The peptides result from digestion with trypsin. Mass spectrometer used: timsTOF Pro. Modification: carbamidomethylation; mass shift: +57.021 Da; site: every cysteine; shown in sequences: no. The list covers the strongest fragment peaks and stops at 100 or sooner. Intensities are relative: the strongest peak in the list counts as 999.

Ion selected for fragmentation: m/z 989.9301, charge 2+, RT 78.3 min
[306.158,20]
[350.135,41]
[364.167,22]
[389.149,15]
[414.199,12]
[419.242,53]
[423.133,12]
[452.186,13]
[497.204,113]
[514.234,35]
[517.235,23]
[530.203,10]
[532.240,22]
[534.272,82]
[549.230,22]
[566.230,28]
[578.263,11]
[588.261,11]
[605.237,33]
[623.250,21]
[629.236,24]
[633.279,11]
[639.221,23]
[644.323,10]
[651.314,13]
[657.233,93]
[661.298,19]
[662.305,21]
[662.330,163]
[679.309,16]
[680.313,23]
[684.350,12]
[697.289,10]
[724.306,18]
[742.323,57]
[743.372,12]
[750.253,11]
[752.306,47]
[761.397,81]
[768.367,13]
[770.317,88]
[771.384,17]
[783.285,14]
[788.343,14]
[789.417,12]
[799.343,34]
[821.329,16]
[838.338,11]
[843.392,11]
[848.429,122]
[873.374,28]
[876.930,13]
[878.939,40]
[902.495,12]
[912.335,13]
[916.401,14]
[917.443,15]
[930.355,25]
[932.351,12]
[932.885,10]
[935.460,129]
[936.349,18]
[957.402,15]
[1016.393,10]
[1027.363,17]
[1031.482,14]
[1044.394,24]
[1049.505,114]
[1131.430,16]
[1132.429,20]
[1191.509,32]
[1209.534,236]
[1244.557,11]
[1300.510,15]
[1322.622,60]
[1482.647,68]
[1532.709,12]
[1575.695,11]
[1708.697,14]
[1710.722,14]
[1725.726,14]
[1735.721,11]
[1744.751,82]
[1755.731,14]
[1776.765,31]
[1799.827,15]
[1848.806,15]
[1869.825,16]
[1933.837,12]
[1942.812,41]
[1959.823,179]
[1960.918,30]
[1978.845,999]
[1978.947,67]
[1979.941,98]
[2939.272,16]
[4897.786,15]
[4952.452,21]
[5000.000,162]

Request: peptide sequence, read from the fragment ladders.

The 2+ precursor at m/z 989.9301 corresponds to a neutral mass of 1977.846 Da.

y ions read from the C-terminal end; the starting point is water plus a proton (19.018):
y2 306.158: +287.140 = possibly M + R, or T + W (order not shown)
y3 419.242: +113.084 = L/I
y4 534.272: +115.030 = D
y5 662.330: +128.058 = Q
y6 761.397: +99.067 = V
y7 848.429: +87.032 = S
y8 935.460: +87.031 = S
y9 1049.505: +114.045 = N
y10 1209.534: +160.029 = C(+57.02)
y11 1322.622: +113.088 = L/I
y12 1482.647: +160.025 = C(+57.02)
y14 1744.751: +262.104 = possibly D + F (order not shown)
The gap from the last y ion to the whole peptide (MH+) is 234.10, which corresponds to possibly A + Y, or F + S, or H + P (order not shown)

b ladder, read from the N-terminal end, beginning with a proton (1.007):
b? 497.204: +496.197 = a gap of unknown composition
b? 657.233: +160.029 = C(+57.02)
b? 770.317: +113.084 = L/I
b? 930.355: +160.038 = C(+57.02)
b? 1044.394: +114.039 = N
b? 1131.430: +87.036 = S

Partial sequence: [234.10 Da][262.104 Da]CLCNSSVQDL[287.140 Da]. L stands for leucine or isoleucine, which have the same mass.

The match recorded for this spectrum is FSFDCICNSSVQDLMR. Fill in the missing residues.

234.10: FS, 234.100 by calculation
262.104: FD, 262.095 by calculation
287.140: MR, 287.142 by calculation
The peptide's calculated mass is 1977.838 Da.

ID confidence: 99%
Marked peaks: 306.158 = y2+, 350.135 = internal SFD, 364.167 = b3-H2O+, 389.149 = internal DCI, 419.242 = y3+, 423.133 = internal FDC, 497.204 = b4+, 534.272 = y4+, 629.236 = a5+, 639.221 = b5-H2O+, 644.323 = y5-H2O+, 657.233 = b5+, 662.330 = y5+, 742.323 = a6+, 752.306 = b6-H2O+, 761.397 = y6+, 770.317 = b6+, 799.343 = y13++, 848.429 = y7+, 912.335 = b7-H2O+, 916.401 = y15++, 917.443 = y8-H2O+, 930.355 = b7+, 935.460 = y8+, 1016.393 = a8+, 1027.363 = b8-NH3+, 1044.394 = b8+, 1049.505 = y9+, 1131.430 = b9+, 1132.429 = b9+ isotope, 1209.534 = y10+, 1300.510 = b11-NH3+, 1322.622 = y11+, 1482.647 = y12+, 1744.751 = y14+, 1978.845 = precursor+